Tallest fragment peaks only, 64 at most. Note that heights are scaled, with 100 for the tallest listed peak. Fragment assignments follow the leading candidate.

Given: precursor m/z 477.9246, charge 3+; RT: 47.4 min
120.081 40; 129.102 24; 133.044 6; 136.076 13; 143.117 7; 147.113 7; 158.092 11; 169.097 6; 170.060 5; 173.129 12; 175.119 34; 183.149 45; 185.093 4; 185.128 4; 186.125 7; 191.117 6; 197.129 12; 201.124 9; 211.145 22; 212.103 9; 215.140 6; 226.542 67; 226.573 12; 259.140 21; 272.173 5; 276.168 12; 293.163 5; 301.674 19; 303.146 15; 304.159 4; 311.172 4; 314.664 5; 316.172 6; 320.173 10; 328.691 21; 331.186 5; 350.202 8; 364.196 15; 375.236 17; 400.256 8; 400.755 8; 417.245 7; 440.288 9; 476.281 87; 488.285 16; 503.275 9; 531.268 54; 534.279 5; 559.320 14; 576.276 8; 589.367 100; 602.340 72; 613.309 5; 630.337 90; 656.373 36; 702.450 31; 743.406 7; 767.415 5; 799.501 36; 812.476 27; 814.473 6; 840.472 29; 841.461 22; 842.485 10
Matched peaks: 120.08 [immonium F], 656.37 [y6], 175.12 [y1], 328.69 [y6(2+)], 488.29 [y4], 559.32 [y5], 158.09 [y1-NH3], 320.17 [y6-NH3(2+)], 576.28 [b5], 186.13 [b2], 417.25 [y3], 743.41 [y7], 169.10 [b2-NH3], 304.16 [y2]
Peptide candidates:
1. GKFDQLSPAALER, 99%
Chemical formula: C63H102N18O20 | Calculated mass: 1430.7518 Da | Protein match: 3-beta hydroxysteroid dehydrogenase/isomerase domain-containing protein (FOMPIDRAFT_1032342, S8DV93) | Location: 294-306 | Order not fixed by the main ion series: G1-K2, F3-Q5
Probable co-eluting peptide: YRPNVPIITVTR (3+), giving 276.17 [y2], 375.24 [y3], 476.28 [y4], 531.27 [b4], 589.37 [y5], 630.34 [b5], 702.45 [y6], 799.50 [y7], 840.47 [b7]

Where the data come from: Organism(s): Fomitopsis pinicola. Proteolysis was carried out with trypsin. Instrument = Orbitrap Exploris 480.